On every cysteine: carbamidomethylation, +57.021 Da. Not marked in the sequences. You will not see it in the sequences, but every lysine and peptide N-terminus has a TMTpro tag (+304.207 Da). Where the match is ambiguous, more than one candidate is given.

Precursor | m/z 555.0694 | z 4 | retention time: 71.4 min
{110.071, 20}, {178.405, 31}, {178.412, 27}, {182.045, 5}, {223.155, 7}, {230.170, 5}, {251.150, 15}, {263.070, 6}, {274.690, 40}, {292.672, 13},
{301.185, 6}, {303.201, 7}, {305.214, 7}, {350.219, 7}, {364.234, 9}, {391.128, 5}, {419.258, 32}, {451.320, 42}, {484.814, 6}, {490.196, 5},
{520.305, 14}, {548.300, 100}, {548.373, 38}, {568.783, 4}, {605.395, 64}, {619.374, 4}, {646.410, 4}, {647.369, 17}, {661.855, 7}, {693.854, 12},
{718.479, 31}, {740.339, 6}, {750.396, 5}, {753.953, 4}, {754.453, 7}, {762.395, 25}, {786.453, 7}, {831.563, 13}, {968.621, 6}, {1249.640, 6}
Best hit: NEVDM[Oxidation]QVLHLLGPK, 99%
Modifications: oxidation on M5; Elemental formula: C86[13C]14H167N21[15N]4O28S; Calculated mass: 2216.2484 Da; Precursor mass error: +0.0 ppm; Intensity explained: 82%; Backbone bonds with an ion: 10 of 13
Peak annotations:
{110.071, 20} (imm H), {178.405, 31} (none), {178.412, 27} (none), {182.045, 5} (none), {223.155, 7} (internal-LH-CO), {230.170, 5} (none), {251.150, 15} (internal-LH), {263.070, 6} (internal-DM[Oxidation]), {274.690, 40} (y2(2+)), {292.672, 13} (none),
{301.185, 6} (none), {303.201, 7} (y3(2+)), {305.214, 7} (intact tag), {350.219, 7} (internal-VLH), {364.234, 9} (internal-LHL), {391.128, 5} (internal-DM[Oxidation]Q), {419.258, 32} (b1), {451.320, 42} (y1), {484.814, 6} (y6(2+)), {490.196, 5} (internal-VDM[Oxidation]Q),
{520.305, 14} (a2), {548.300, 100} (b2), {548.373, 38} (y2), {568.783, 4} (none), {605.395, 64} (y3), {619.374, 4} (a3), {646.410, 4} (y9-NH3(2+)), {647.369, 17} (b3), {661.855, 7} (none), {693.854, 12} (b9(2+)),
{718.479, 31} (y4), {740.339, 6} (none), {750.396, 5} (b10(2+)), {753.953, 4} (none), {754.453, 7} (none), {762.395, 25} (b4), {786.453, 7} (none), {831.563, 13} (y5), {968.621, 6} (y6), {1249.640, 6} (b8)

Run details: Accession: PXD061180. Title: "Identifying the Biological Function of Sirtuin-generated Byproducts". Biological source: Homo sapiens. Sample conditions: strain: HCT116; material: cell lysate; extract: soluble fraction after 48-58 °C heat gradient; multiplexed treatments: water control, O-acetyl-ADP-ribose, ADP-ribose, nicotinamide, NAD, AMP (1 mM each). Proteolysis: trypsin. Instrument: Orbitrap Fusion Lumos, HCD.